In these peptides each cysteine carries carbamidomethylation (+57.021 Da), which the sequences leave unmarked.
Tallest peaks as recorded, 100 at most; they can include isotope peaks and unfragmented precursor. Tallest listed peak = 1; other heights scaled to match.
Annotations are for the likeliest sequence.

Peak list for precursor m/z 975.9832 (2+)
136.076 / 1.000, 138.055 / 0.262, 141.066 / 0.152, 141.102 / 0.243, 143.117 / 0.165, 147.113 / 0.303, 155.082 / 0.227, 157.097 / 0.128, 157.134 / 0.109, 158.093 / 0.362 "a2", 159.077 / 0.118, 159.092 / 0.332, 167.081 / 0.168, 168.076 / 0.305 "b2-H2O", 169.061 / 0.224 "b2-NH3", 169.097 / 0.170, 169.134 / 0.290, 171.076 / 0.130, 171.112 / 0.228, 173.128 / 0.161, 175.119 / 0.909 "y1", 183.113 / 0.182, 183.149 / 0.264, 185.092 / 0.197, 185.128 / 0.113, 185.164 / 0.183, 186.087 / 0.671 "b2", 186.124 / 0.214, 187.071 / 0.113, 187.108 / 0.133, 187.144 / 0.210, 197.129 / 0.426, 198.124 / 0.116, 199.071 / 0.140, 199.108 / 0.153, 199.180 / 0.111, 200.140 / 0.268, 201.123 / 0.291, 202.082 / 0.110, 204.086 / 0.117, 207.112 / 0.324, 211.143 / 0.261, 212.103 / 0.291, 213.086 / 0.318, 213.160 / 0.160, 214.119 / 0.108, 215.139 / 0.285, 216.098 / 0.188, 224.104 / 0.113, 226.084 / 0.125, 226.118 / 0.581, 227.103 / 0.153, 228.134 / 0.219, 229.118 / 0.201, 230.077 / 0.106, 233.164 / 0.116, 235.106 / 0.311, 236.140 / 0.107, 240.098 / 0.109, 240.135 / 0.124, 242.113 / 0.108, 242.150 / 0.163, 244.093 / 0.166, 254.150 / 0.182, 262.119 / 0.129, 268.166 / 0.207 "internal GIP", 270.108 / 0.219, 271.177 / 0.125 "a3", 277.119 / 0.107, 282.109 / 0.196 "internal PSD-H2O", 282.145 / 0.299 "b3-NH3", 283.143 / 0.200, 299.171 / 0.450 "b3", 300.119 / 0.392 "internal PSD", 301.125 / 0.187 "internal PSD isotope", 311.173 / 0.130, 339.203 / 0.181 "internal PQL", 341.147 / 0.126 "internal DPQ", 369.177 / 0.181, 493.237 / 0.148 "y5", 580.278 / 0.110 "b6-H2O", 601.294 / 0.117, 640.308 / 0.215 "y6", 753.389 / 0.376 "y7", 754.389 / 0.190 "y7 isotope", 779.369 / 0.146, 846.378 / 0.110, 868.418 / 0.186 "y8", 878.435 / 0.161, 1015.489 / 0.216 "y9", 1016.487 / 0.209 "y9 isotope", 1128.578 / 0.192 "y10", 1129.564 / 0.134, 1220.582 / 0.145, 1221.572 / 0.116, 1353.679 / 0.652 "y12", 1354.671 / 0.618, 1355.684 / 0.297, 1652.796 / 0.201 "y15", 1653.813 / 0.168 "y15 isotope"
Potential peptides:
1. QGIPSDPQLFDIFGSSSR - 0.99
Mods: none
Formula: C86H131N23O29
Calculated mass: 1949.9483 Da
Precursor mass error: +1.8 ppm
Precursor neutral mass: 1949.952 Da

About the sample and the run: The proteins were cleaved with trypsin. Fragmentation | HCD.